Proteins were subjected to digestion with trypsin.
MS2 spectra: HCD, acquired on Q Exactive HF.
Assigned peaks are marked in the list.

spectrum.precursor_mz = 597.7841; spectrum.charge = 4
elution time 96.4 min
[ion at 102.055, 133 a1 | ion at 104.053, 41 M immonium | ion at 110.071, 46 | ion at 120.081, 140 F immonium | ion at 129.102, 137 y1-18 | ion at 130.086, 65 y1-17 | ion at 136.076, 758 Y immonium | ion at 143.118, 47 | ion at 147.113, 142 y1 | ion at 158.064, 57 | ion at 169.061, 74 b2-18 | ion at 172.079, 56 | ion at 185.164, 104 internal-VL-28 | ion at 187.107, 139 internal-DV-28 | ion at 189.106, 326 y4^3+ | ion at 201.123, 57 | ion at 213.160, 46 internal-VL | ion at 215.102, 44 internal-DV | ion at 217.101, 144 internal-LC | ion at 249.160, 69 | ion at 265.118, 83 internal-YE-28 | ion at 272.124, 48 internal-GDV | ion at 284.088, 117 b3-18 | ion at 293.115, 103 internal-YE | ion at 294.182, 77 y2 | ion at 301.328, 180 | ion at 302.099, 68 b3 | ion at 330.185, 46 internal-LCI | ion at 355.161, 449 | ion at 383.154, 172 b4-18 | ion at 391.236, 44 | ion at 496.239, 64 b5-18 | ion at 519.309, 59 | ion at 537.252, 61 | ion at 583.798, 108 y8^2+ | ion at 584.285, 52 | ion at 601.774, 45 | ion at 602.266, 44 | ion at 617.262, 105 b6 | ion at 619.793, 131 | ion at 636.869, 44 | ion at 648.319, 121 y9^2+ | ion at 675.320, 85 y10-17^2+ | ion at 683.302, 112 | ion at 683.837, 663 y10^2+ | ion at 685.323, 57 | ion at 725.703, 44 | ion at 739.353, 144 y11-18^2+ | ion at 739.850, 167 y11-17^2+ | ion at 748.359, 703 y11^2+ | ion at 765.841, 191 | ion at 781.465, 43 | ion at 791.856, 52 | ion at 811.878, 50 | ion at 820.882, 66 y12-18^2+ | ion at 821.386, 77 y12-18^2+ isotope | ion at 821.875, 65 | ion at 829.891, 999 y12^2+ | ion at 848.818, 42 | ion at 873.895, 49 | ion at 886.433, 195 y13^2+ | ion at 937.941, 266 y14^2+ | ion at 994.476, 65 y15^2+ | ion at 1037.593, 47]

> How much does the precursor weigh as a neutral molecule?
2387.107 Da; that is (m/z − 1.00728) times 4.

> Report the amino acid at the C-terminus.
Lysine, written K.

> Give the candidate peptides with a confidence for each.
EGDVLCIYEAEMQWRRDFK
Match probability: 99%
Competing matches: none close